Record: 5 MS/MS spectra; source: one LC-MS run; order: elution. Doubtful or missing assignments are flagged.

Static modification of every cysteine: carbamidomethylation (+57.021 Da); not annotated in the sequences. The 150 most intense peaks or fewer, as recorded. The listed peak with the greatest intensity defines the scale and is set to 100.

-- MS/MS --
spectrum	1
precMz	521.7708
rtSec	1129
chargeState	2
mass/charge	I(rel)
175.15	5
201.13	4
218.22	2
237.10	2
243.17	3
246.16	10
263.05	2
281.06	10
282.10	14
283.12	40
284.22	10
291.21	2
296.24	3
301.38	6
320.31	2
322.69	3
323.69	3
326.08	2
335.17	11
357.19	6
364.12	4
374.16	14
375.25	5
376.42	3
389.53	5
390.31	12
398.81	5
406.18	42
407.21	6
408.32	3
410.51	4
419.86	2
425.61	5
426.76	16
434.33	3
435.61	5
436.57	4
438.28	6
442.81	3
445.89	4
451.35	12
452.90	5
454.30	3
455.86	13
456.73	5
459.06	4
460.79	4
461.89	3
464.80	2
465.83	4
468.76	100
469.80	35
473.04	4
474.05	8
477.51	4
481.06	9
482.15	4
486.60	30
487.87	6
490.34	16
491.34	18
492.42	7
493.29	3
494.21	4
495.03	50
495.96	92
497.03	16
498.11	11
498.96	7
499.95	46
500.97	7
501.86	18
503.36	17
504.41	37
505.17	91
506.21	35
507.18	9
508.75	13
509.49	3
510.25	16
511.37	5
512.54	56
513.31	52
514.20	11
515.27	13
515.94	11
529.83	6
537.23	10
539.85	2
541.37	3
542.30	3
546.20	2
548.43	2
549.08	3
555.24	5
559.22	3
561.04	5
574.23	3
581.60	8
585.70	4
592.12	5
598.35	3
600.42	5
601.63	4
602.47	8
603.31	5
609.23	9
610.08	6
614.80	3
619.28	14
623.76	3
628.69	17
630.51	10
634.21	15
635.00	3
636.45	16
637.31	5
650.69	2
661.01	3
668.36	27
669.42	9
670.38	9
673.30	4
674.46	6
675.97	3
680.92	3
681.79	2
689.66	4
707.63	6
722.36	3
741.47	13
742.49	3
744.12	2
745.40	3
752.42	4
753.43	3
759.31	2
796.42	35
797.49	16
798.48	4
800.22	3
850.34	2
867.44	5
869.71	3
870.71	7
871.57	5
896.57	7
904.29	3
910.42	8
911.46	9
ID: ATELCLAHK
Estimated confidence: 60%
Explained peaks: 741.47 y6 | 486.60 y8^2 | 759.31 b7 | 451.35 y4-17 | 670.38 b6-18 | 512.54 p-18^2 | 742.49 y6 13C

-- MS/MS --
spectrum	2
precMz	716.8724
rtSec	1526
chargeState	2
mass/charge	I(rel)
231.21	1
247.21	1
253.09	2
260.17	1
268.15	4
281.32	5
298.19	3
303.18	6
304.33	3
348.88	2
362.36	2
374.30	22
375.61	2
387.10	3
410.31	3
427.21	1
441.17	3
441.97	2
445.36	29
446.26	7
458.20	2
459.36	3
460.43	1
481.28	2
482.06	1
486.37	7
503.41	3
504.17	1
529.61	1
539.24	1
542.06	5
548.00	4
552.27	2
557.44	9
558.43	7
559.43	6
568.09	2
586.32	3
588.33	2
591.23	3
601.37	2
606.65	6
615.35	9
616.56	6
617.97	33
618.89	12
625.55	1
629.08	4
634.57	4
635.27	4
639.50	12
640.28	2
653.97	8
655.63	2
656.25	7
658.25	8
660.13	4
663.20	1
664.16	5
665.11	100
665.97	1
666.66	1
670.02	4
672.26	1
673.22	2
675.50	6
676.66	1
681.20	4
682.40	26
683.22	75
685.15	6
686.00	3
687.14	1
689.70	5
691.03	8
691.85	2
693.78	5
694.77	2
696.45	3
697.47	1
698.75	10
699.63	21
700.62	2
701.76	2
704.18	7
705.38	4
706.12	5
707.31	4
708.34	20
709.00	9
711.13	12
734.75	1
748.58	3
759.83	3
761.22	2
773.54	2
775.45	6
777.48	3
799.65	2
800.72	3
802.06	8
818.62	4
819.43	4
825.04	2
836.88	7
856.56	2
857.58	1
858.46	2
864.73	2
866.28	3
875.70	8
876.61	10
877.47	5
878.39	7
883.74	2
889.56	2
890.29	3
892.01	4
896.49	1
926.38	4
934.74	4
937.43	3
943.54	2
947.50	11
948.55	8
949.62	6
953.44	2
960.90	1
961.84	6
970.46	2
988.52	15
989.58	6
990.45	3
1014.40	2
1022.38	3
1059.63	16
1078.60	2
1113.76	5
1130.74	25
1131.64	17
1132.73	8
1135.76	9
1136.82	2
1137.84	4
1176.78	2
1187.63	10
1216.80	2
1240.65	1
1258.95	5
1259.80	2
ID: unassigned

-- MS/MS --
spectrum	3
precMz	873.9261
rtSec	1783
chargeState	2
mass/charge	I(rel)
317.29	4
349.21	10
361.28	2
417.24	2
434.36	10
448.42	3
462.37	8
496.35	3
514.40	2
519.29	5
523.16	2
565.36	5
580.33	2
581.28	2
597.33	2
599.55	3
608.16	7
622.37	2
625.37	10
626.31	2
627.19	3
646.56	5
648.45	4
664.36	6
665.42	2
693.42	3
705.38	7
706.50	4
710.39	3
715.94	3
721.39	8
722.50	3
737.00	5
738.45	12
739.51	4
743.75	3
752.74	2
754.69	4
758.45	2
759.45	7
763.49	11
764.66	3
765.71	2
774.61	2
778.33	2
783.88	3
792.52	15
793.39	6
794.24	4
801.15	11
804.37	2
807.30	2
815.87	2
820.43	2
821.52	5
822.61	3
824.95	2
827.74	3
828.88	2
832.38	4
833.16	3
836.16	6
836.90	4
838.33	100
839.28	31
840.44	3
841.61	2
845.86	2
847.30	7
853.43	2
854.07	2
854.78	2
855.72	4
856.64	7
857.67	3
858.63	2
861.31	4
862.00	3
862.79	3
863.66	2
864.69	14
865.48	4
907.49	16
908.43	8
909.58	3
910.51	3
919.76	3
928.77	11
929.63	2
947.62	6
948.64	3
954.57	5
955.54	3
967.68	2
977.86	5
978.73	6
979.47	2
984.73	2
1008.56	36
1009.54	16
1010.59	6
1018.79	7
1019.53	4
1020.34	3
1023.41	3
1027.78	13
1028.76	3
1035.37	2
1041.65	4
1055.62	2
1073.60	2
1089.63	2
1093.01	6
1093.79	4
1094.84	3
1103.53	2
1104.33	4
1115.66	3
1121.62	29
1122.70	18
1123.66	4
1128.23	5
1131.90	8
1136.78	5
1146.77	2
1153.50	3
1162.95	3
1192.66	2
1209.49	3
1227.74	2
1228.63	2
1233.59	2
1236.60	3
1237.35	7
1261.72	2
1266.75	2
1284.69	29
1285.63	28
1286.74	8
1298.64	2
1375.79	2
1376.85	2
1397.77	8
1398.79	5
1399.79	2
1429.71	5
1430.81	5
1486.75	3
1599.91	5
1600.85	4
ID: unidentified

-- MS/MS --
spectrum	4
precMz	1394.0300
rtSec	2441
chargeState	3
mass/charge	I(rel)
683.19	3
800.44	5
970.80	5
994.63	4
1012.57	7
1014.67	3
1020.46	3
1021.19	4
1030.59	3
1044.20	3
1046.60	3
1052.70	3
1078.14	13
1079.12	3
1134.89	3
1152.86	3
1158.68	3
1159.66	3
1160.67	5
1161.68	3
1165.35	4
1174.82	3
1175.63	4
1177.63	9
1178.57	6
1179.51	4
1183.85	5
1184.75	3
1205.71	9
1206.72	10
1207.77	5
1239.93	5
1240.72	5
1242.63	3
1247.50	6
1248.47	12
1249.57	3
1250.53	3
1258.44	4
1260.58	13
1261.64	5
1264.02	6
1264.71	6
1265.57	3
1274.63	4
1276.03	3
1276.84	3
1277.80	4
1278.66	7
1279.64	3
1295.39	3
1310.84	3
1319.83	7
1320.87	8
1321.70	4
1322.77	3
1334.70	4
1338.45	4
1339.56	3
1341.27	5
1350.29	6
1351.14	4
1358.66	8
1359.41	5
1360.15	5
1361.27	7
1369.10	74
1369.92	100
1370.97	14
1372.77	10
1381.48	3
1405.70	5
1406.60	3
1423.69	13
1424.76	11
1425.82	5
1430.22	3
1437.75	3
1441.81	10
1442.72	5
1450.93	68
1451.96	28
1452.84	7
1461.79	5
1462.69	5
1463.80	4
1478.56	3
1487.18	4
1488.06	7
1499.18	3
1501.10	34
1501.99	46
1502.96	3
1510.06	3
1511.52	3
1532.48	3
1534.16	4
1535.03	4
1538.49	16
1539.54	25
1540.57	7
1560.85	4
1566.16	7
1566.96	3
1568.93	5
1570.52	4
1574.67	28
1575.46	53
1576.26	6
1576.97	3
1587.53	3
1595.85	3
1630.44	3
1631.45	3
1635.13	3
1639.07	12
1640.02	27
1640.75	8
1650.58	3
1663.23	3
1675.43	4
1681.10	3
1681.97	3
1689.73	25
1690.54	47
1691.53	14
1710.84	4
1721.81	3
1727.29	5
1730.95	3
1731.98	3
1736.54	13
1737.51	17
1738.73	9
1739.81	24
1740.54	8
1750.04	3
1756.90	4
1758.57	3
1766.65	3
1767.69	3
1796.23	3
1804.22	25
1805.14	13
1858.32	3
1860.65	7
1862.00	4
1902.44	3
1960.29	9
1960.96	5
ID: no reliable match

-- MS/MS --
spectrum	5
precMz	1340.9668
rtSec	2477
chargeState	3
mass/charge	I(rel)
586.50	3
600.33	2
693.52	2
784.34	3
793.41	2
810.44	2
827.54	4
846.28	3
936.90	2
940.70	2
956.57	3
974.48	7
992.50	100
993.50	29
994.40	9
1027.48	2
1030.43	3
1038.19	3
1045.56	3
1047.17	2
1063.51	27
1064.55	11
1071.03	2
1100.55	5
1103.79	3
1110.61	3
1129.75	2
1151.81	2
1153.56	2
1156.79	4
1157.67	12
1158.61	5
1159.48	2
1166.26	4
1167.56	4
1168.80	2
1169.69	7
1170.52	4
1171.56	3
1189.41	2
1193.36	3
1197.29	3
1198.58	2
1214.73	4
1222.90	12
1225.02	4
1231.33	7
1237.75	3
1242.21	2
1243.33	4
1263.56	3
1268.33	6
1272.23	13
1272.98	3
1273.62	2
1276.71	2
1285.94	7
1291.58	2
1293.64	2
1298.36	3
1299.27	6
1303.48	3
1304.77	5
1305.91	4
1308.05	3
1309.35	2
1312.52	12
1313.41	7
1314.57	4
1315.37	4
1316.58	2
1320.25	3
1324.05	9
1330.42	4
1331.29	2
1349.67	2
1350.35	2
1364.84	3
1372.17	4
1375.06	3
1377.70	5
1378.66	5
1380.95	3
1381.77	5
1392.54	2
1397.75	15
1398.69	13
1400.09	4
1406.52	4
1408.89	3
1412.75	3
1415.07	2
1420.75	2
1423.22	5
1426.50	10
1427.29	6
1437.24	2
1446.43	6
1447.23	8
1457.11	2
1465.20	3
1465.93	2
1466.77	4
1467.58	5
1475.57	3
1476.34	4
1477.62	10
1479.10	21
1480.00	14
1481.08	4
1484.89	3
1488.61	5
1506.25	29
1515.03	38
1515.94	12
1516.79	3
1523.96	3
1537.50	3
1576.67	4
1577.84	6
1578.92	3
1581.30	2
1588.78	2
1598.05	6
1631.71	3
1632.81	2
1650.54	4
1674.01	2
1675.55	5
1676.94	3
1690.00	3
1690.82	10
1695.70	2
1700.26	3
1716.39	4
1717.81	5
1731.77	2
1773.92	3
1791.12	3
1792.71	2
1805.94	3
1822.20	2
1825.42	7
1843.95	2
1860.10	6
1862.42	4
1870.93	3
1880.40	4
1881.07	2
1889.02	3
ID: unassigned

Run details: The biological source of the sample is Eubacterium limosum. Experimental condition: strain: ATCC 8486; material: cells; medium: defined medium with 50 mM proline betaine; treatment: growth substrate proline betaine. Digestion: trypsin. Data were collected on Orbitrap Fusion. Fragment tolerance: 0.5 m/z.